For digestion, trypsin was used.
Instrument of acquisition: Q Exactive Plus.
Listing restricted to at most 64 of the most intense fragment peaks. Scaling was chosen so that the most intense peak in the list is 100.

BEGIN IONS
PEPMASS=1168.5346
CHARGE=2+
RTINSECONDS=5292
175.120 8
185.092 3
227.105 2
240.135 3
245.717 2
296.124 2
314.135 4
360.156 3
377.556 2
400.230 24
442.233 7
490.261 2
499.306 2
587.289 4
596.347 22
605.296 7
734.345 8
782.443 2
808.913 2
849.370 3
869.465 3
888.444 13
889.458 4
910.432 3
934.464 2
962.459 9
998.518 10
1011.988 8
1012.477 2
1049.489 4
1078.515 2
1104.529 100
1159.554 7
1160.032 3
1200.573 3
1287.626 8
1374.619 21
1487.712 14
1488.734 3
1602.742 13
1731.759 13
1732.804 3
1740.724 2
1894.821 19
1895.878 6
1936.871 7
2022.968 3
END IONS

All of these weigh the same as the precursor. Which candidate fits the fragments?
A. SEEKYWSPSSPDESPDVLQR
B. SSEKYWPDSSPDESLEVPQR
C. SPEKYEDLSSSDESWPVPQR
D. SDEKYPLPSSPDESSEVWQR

Choice C (SPEKYEDLSSSDESWPVPQR). Matched b and y ions: 1 for A, 4 for B, 25 for C and 2 for D.

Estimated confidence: 0.99
Fragment matches:
175.120 y1
185.092 b2
227.105 int(PE)
296.124 b3-18
314.135 b3
400.230 y3
442.233 b4
499.306 y4
587.289 b5-18
596.347 y5
605.296 b5
734.345 b6
782.443 y6
849.370 b7
869.465 y7
962.459 b8
998.518 y8
1011.988 y17(2+)
1049.489 b9
1159.554 p-18(2+)
1160.032 p-17(2+)
1200.573 y10
1374.619 y12
1487.712 y13
1602.742 y14
1731.759 y15
1740.724 b15
1894.821 y16
1936.871 b17
2022.968 y17